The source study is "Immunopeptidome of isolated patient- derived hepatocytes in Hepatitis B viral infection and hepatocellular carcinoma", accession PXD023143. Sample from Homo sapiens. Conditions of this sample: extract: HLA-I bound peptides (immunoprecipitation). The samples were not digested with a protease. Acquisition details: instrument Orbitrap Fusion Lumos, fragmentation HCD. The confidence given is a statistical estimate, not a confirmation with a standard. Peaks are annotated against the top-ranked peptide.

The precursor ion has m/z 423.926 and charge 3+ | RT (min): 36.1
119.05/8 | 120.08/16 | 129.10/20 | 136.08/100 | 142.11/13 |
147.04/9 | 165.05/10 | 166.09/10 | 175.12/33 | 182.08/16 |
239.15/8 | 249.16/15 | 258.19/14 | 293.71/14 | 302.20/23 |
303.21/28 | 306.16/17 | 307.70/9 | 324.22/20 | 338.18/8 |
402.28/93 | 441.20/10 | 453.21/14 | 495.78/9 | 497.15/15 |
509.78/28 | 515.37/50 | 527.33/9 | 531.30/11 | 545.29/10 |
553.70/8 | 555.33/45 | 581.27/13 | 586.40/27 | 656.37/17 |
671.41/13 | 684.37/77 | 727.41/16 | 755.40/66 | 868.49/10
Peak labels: 402.28 is y3 | 684.37 is b6 | 755.40 is b7 | 515.37 is y4 | 555.33 is b5 | 175.12 is y1 | 303.21 is y2 | 586.40 is y5 | 656.37 is a6 | 727.41 is a7 | 120.08 is b2-NH3 2+ | 258.19 is y4 2+ | 293.71 is y5 2+ | 868.49 is b8 | 527.33 is a5 | 239.15 is b2-NH3
Proposed sequence: VRIGEEAIVKR
Posterior probability: 0.99
Mods: none
Theoretical neutral mass: 1268.7565 Da
Cleavages seen: 6 of 10
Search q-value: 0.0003
Protein match: Zinc finger and BTB domain-containing protein 4 (ZBTB4, Q9P1Z0)
Protein positions: 606-616
Residues the ladder does not order: V1-E5